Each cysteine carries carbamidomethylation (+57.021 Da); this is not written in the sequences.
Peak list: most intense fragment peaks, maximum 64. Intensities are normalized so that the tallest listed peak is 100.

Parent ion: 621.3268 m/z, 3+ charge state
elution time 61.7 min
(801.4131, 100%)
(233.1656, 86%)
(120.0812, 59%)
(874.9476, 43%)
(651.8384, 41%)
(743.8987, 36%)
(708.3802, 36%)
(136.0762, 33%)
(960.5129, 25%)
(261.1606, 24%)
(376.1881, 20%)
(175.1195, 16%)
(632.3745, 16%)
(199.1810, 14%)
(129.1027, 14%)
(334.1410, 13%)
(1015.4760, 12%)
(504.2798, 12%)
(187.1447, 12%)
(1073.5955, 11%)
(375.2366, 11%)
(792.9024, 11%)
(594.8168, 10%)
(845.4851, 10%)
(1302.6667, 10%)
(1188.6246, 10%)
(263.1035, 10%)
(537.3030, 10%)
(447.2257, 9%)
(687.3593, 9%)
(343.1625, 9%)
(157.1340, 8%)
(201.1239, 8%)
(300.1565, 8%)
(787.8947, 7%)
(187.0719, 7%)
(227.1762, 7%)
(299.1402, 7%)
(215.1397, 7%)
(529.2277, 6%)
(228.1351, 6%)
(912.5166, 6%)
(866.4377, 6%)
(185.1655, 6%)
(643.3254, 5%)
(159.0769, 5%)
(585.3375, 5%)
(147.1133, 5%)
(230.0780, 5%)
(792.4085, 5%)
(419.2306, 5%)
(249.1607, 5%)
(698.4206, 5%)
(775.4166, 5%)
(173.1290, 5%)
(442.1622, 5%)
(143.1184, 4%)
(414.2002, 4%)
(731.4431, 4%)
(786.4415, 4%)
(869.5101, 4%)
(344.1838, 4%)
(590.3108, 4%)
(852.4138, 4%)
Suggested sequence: IFDALNDLDNVKESIR (0.50); or IFDALNDIDNVKESIR (0.50)
Observed mass: 1860.959 Da
Peaks accounted for (best match):
120.0812	Imm-F
159.0769	int(DA-CO)
173.1290	int(SI-CO)
175.1195	y1
187.0719	int(DA)
201.1239	int(SI)
228.1351	int(LN)
230.0780	int(ND)
233.1656	a2
261.1606	b2
263.1035	int(FD)
300.1565	int(DAL)
334.1410	int(FDA)
343.1625	int(LND)
375.2366	y3
376.1881	b3
414.2002	int(DALN)
419.2306	a4
447.2257	b4
504.2798	y4
537.3030	y9++
594.8168	y10++
632.3745	y5
643.3254	y11-NH3++
651.8384	y11++
708.3802	y12++
731.4431	y6
743.8987	y13++
787.8947	b14++
792.4085	y14-H2O++
792.9024	y14-NH3++
801.4131	y14++
845.4851	y7
866.4377	y15-NH3++
874.9476	y15++
960.5129	y8
1073.5955	y9
1188.6246	y10
1302.6667	y11

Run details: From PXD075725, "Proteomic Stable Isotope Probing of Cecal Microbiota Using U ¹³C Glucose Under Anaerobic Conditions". Proteomic stable isotope probing was used to identify active members of mouse cecal microbiota that assimilate carbon from glucose. Cecal microbiota were incubated anaerobically in deoxygenated M9 medium with 100% U-13C glucose, and proteins were analysed by metaproteomics to measure 13C incorporation. Conditions of this sample: organism: mouse cecal microbiota; treatment: 100% U-13C glucose labelling; medium: deoxygenated M9 medium with 0.3 g/L sodium thioglycolate; setting: anaerobic incubation. Enzyme: trypsin. Acquisition: HCD on Orbitrap Fusion Lumos.